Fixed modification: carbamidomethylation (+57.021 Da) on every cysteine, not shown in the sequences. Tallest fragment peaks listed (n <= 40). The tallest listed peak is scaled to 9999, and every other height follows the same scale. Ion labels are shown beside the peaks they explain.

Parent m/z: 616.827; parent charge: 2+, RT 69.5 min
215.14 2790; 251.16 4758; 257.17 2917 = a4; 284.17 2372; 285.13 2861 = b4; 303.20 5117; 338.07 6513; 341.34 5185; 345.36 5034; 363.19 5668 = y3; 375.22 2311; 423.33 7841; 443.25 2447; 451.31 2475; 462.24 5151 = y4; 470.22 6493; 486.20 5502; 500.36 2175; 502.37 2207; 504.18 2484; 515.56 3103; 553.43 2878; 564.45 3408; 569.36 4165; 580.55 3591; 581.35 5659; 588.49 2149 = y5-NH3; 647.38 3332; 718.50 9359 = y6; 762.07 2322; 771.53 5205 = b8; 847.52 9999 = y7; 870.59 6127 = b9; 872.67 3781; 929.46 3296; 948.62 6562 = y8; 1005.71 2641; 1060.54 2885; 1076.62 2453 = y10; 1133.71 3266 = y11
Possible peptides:
* VGGATELE(+14.02)VSEK [probable, 85%]
Modified residues: methylation on E8 | Molecular formula: C52H89N13O21 | Intensity explained: 37% | Bond coverage: 7 of 11 | Residues the ladder does not order: G3-A4, L7-E8, S10-K12

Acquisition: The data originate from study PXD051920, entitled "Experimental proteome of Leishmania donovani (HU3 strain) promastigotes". Derived from Leishmania donovani. Deep proteome profiling of Leishmania donovani HU3 promastigotes used for proteogenomic re-annotation of the genome, including new protein-coding genes, N-terminal extensions and post-translational modifications. A single cultured sample was digested by different procedures (S-Trap or in-gel, trypsin or chymotrypsin) and analysed by LC-MS/MS; there are no experimental groups. Experimental condition: strain: HU3; material: promastigote cells; time: mid-logarithmic growth phase; medium: RPMI with 10% fetal bovine serum and hemin. Peptides were generated by digestion with trypsin. Source instrument: LTQ Orbitrap Velos. Expect fragment mass errors of up to 0.5 m/z.